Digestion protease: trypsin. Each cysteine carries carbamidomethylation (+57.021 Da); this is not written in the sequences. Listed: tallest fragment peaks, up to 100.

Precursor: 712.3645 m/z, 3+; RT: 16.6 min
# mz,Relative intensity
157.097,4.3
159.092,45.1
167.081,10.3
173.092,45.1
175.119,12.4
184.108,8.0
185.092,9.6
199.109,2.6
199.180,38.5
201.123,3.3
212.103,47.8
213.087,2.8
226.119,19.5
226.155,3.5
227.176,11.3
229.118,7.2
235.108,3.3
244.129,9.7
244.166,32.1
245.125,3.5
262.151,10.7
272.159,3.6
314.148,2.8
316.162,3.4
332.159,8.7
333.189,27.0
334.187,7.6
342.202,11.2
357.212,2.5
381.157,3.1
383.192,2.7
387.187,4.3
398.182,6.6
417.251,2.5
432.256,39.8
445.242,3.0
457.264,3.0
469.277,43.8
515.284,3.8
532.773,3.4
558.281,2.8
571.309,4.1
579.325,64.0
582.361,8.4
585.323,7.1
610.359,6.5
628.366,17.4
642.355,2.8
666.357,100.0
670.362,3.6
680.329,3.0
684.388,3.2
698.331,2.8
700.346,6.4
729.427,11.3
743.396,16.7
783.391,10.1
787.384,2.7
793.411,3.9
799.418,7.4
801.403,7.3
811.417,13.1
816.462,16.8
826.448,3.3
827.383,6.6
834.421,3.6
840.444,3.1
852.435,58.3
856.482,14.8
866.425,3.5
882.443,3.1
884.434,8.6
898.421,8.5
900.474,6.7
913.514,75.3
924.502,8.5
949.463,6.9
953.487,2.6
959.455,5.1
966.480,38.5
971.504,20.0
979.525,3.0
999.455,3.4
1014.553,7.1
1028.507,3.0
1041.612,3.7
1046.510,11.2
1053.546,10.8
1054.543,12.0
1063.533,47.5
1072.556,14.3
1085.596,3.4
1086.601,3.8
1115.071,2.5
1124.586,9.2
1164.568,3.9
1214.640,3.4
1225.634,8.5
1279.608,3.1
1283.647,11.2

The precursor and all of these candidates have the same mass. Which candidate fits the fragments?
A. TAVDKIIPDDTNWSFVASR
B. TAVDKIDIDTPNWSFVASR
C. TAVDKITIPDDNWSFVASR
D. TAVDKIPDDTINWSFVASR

B
b and y ions that find a matching peak: 14 for A, 20 for B, 15 for C and 15 for D.

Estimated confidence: high
Fragment matches: 159.09 = Imm-W | 173.09 = b2 | 175.12 = y1 | 184.11 = internal PN-CO | 199.11 = internal TP | 201.12 = internal ID-CO | 212.10 = internal PN | 229.12 = internal ID | 235.11 = internal SF | 244.13 = internal DK | 244.17 = a3 | 245.13 = y2-NH3 | 262.15 = y2 | 272.16 = b3 | 316.16 = y3-NH3 | 333.19 = y3 | 342.20 = internal IDI | 357.21 = internal DKI | 387.19 = b4 | 398.18 = internal PNW | 432.26 = y4 | 515.28 = b5 | 579.33 = y5 | 610.36 = b6-H2O | 628.37 = b6 | 666.36 = y6 | 743.40 = b7 | 834.42 = y7-H2O | 852.44 = y7 | 856.48 = b8 | 953.49 = b9-H2O | 966.48 = y8 | 971.50 = b9 | 1046.51 = y9-NH3 | 1054.54 = b10-H2O | 1063.53 = y9 | 1072.56 = b10 | 1279.61 = y11 | 1283.65 = b12